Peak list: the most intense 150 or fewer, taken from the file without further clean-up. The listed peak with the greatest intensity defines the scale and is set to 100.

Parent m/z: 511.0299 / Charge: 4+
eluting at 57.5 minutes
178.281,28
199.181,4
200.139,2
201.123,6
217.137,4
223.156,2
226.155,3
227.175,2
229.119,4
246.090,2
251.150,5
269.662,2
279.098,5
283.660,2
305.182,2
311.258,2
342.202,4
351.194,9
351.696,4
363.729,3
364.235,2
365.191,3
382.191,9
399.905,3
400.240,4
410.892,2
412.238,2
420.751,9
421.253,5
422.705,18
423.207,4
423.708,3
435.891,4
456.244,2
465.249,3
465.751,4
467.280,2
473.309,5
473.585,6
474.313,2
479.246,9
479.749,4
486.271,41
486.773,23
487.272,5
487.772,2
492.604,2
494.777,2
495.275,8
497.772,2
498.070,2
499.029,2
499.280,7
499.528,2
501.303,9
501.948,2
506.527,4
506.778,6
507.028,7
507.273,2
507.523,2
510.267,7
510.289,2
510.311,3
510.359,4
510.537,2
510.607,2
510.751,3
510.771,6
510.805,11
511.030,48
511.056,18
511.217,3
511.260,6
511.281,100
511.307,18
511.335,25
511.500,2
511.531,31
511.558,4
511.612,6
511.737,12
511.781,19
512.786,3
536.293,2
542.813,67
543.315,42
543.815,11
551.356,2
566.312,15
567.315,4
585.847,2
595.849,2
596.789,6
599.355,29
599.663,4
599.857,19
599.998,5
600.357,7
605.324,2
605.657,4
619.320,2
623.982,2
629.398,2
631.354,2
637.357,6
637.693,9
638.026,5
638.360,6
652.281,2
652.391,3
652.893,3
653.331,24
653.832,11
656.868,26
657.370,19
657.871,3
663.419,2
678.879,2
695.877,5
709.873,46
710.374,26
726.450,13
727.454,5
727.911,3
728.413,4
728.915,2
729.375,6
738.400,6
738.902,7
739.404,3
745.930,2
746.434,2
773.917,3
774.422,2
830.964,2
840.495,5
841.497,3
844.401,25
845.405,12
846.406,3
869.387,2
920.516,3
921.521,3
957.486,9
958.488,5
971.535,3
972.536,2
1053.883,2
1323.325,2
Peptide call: MLHIAYDLLMNPKPVSAK (confidence 0.99)
Chemical formula: C93H153N23O24S2; Precursor mass error: +0.2 ppm; Bonds covered: 14 of 17; Measured neutral mass: 2040.090 Da; Order not fixed by the main ion series: P14-V15, S16-K18
Peak assignments: 199.181: int LL-28 | 200.139: y2-18 | 201.123: y2-17 | 217.137: a2 | 223.156: int LH-28 | 226.155: int PK | 227.175: int LL | 229.119: int DL | 246.090: int MN | 251.150: int LH | 279.098: int YD | 283.660: b5^2 | 305.182: y3 | 342.202: int DLL | 363.729: y7^2 | 364.235: int LHI | 365.191: b6^2 | 382.191: b3 | 399.905: y11^3 | 400.240: y11^3 isotope | 412.238: y8-17^2 | 420.751: y8^2 | 421.253: y8^2 isotope | 422.705: b7^2 | 423.207: b7^2 isotope | 423.708: b7^2 2nd isotope | 467.280: a4 | 479.246: b8^2 | 479.749: b8^2 isotope | 486.271: y9^2 | 486.773: y9^2 isotope | 487.272: y9^2 2nd isotope | 487.772: y9^2 3rd isotope | 492.604: y13^3 | 495.275: b4 | 501.303: y5 | 506.527: p-18^4 | 506.778: p-17^4 | 507.028: p-17^4 isotope | 511.030: p^4 | 542.813: y10^2 | 543.315: y10^2 isotope | 543.815: y10^2 2nd isotope | 566.312: b5 | 567.315: b5 isotope | 599.355: y11^2 | 599.663: y16^3 | 599.857: y11^2 isotope | 599.998: y16^3 isotope | 600.357: y11^2 2nd isotope | 629.398: y6 | 637.357: y17^3 | 637.693: y17^3 isotope | 638.026: y17^3 2nd isotope | 638.360: y17^3 3rd isotope | 656.868: y12^2 | 657.370: y12^2 isotope | 657.871: y12^2 2nd isotope | 726.450: y7 | 727.454: y7 isotope | 729.375: b6 | 738.400: y13^2 | 738.902: y13^2 isotope | 739.404: y13^2 2nd isotope | 773.917: y14^2 | 774.422: y14^2 isotope | 840.495: y8 | 841.497: y8 isotope | 844.401: b7 | 845.405: b7 isotope | 846.406: b7 2nd isotope | 957.486: b8 | 958.488: b8 isotope | 971.535: y9 | 972.536: y9 isotope

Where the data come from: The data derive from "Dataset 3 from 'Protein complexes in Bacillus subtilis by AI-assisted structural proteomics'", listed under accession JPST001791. Biological source: Bacillus subtilis subsp. subtilis str. 168. Cleavage enzyme: trypsin. Data acquired on Orbitrap Fusion Lumos.